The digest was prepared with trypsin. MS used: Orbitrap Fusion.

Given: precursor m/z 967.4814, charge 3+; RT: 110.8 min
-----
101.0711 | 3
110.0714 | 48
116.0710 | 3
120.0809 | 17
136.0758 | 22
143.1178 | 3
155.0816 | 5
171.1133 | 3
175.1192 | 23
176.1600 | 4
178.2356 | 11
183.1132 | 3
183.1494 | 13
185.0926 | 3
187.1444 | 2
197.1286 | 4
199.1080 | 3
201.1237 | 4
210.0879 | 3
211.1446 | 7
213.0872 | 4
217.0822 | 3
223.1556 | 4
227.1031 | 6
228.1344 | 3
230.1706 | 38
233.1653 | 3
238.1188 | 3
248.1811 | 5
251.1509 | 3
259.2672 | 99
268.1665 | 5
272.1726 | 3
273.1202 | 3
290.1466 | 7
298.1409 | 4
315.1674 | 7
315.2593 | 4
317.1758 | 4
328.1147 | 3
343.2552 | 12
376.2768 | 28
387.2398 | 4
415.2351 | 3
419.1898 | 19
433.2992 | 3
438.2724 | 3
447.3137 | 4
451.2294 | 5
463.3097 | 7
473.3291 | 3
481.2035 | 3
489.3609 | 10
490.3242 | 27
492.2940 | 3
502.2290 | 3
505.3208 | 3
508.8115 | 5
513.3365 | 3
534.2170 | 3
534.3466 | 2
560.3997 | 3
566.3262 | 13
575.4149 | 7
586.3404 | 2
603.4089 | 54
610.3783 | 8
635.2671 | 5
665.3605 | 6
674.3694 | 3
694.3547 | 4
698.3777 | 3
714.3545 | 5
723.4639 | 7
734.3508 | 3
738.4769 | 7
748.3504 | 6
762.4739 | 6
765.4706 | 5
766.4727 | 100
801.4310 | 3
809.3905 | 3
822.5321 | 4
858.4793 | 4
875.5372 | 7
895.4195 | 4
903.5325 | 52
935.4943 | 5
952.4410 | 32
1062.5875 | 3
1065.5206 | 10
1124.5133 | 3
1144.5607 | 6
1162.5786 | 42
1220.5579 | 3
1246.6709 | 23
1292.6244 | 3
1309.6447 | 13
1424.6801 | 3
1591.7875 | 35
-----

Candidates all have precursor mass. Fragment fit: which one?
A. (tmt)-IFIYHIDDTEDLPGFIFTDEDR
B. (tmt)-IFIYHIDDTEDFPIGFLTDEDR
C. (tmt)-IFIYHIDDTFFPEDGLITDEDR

B, i.e. (tmt)-IFIYHIDDTEDFPIGFLTDEDR. Matched b and y ions by option: 18 for A, 22 for B and 15 for C.

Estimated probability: 0.99
Peak identities:
110.0714: imm. H
120.0809: imm. F
136.0758: imm. Y
143.1178: int. IG-CO
171.1133: int. IG
175.1192: y1
183.1494: int. PI-CO
211.1446: int. PI
217.0822: int. DT
223.1556: int. HI-CO
230.1706: cleaved tag
251.1509: int. HI
268.1665: int. PIG
273.1202: y2-NH3
290.1466: y2
315.2593: a1
343.2552: b1
415.2351: int. FPIG
419.1898: y3
481.2035: int. HIDD
490.3242: b2
508.8115: b6++
534.2170: y4
566.3262: b7++
575.4149: a3
603.4089: b3
635.2671: y5
665.3605: b9-H2O++
674.3694: b9++
738.4769: a4
748.3504: y6
766.4727: b4
875.5372: a5
895.4195: y7
903.5325: b5
952.4410: y8
1065.5206: y9
1144.5607: y10-H2O
1162.5786: y10
1246.6709: b8
1292.6244: y11-NH3
1309.6447: y11
1424.6801: y12
1591.7875: b11